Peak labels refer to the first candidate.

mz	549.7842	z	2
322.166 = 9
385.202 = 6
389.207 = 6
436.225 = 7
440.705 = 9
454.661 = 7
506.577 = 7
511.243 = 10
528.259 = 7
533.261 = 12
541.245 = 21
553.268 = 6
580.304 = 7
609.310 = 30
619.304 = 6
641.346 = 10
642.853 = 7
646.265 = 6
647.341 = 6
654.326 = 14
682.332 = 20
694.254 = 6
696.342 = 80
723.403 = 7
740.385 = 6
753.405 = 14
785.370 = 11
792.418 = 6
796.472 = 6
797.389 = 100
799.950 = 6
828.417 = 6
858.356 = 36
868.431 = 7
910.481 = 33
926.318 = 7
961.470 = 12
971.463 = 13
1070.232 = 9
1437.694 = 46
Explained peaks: y7+ = 797.389; y6+ = 696.342; y8+ = 910.481; y5+ = 609.310; b4-H2O+ = 385.202; b8-H2O+ = 828.417
Best hit: STITSVAWHP (prob. 0.75)
Precursor neutral mass: 1097.554 Da

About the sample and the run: In terms of species, the sample is from Periconia digitata. The peptides result from digestion with trypsin. The mass spectrometer was timsTOF Pro.